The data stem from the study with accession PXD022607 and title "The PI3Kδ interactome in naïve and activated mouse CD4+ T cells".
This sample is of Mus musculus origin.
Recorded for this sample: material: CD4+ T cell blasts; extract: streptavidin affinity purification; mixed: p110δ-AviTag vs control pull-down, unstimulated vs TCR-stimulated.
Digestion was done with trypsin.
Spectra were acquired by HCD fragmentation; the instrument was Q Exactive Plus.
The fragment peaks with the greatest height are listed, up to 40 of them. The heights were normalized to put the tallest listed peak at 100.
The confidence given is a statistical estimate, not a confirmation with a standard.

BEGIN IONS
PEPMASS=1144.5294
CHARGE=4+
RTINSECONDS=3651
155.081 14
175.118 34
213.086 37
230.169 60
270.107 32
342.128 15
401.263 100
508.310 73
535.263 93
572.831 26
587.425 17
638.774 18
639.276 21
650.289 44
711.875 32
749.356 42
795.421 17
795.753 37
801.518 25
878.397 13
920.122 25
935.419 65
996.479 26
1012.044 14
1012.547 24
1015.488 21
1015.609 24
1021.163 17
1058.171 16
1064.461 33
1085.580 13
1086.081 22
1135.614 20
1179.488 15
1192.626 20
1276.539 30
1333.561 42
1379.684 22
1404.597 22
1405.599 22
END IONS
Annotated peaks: y1 +R at 175.118; y4 +SC[+57.0215]L at 535.263; y5 +D at 650.289; y6 +V at 749.356; y7 +E at 878.397; y8 +G at 935.419; y9 +E at 1064.461; y10 +D at 1179.488; y11 +P at 1276.539; y11 2+ at 638.774; y12 +G at 1333.561; y13 +A at 1404.597; b1 +[+229.1629]-K[+229.1629] at 587.425; b3 +VD at 801.518; b3 2+ at 401.263; b5 +VD at 1015.609; b5 2+ at 508.310; b6 2+ +E at 572.831; b8 2+ +YD at 711.875; b11 2+ +ENK[+229.1629] at 1012.044; b12 2+ +F at 1085.580; b14 2+ +VD at 1192.626; b14 3+ at 795.421; int. GP at 155.081; int. PD at 213.086; int. GPD at 270.107; int. PDE at 342.128; intact tag at 230.169; y11 2+ isotope at 639.276; b14 3+ isotope at 795.753; b11 2+ isotope at 1012.547; b12 2+ isotope at 1086.081; y13 isotope at 1405.599
Peptide matches:
1. [+229.1629]-K[+229.1629]VDVDEYDENK[+229.1629]FVDEEDGGDGQAGPDEGEVDSC[+57.0215]LR [99%]
Modified residues: a TMT 6/10/11-plex tag on the N-terminus, a TMT 6/10/11-plex tag on K1, a TMT 6/10/11-plex tag on K11 and carbamidomethylation on C33
Formula: C183[13C]12H299N46[15N]3O75S
Calculated monoisotopic mass: 4574.1123 Da
Organism: Mus musculus
Measured neutral mass: 4574.088 Da
Residues whose order the peaks leave open: V2-D3, V4-D5, Y7-D8, E9-K11, V13-D14, E15-Q22, S32-L34